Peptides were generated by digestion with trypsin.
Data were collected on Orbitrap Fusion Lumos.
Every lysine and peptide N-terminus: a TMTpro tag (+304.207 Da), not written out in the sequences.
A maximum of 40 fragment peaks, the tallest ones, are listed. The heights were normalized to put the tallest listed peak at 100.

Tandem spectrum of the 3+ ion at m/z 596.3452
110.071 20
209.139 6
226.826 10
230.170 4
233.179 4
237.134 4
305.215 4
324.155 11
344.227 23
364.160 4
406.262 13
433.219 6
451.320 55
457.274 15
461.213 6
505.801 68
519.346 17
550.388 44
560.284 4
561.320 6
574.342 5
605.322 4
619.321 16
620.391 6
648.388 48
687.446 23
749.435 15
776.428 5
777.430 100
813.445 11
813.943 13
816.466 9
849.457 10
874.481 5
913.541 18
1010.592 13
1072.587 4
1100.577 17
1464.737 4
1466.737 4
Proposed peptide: TLEEPPEHVK
Est. probability: 99%
Modified residues: only the fixed ones; Formula: C68[13C]14H133N15[15N]4O24; Error: +0.9 ppm; Bond coverage: 8 of 9; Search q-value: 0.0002; Order not fixed by the main ion series: P6-E7
Matched peaks: y1 451.32, y2 550.39, y3 687.45, y3²⁺ 344.23, y5 913.54, y5²⁺ 457.27, y6 1010.59, y6²⁺ 505.80, b1 406.26, b2 519.35, b3 648.39, b4 777.43, b5 874.48, b7 1100.58, b8²⁺ 619.32, y7-H2O²⁺ 561.32, a3 620.39, a4 749.44, a7 1072.59, internal HV-CO 209.14, internal HV 237.13, internal EPP 324.16, internal PEH 364.16, internal PPEH 461.21, internal PPEHV 560.28, Imm-H 110.07, intact tag 305.22